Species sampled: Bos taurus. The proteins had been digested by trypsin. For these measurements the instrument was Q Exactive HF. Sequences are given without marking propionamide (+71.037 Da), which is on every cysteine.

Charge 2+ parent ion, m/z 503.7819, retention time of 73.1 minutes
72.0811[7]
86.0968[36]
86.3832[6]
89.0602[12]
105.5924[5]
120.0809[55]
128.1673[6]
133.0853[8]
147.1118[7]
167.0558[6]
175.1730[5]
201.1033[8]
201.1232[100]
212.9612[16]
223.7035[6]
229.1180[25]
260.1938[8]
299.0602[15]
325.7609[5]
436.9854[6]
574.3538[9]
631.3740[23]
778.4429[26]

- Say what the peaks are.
  147.1118 y1, 260.1938 y2, 574.3538 y5, 631.3740 y6, 778.4429 y7, 229.1180 b2, 201.1232 a2, 86.0968 immonium L/I, 120.0809 immonium F

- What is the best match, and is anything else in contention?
  DLFGSLNIK
Chance of being right: 0.99